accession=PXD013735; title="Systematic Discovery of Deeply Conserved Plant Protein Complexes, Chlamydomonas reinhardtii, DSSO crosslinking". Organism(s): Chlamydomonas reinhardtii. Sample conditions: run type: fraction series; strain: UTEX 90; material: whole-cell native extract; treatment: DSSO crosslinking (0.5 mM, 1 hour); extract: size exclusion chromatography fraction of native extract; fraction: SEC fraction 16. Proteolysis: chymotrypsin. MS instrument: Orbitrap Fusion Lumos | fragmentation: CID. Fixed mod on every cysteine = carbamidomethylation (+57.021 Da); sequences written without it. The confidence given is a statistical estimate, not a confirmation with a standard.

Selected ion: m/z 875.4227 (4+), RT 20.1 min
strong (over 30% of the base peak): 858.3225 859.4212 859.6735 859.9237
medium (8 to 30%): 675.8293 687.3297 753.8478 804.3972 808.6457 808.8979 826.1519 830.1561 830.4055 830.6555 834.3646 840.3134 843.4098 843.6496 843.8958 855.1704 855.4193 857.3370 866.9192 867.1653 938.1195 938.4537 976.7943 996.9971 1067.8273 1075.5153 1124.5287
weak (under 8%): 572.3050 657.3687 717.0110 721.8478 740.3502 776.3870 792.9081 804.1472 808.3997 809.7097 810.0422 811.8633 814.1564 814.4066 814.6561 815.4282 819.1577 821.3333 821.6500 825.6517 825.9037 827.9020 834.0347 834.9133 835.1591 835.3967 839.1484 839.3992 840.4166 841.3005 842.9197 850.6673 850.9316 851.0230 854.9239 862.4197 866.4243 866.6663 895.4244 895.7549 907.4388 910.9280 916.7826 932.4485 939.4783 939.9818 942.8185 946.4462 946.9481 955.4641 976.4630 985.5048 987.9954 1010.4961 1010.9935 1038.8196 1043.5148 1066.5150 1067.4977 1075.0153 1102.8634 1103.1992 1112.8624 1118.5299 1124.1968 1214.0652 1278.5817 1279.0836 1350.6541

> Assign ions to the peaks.
ion	m/z
y11 2+	753.8478
y14 2+	910.9280
y15 2+	946.4462
y16 2+	1010.4961
y17 2+	1075.0153
y17 3+	717.0110
y19 2+	1214.0652
y19 3+	809.7097
y20 2+	1278.5817
y21 3+	895.4244
y22 3+	938.1195
y23 3+	976.4630
y26 3+	1067.4977
y28 3+	1124.1968
b6	572.3050
b7	687.3297
b8	815.4282
b12	1350.6541
b12 2+	675.8293
b13 2+	740.3502
b14 2+	804.3972
b17 2+	939.4783
b18 2+	996.9971
b25 3+	985.5048
y11-CH4SO 2+	721.8478
b16-H2O 2+	866.4243
b16-NH3 2+	866.9192
b18-H2O 2+	987.9954
prec-CH4SO 4+	859.4212
y19 3+ isotope	810.0422
prec-CH4SO 4+ isotope	859.6735
prec-CH4SO 4+ 2nd isotope	859.9237
y21 3+ isotope	895.7549
y22 3+ isotope	938.4537
b17 2+ isotope	939.9818
y15 2+ isotope	946.9481
y23 3+ isotope	976.7943
y16 2+ isotope	1010.9935
y26 3+ isotope	1067.8273
y17 2+ isotope	1075.5153
y28 3+ isotope	1124.5287
y20 2+ isotope	1279.0836

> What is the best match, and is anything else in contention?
{"KGLSADDKKEYDEKAAKDKERYQKEM(+15.99)ESY": "very strong"}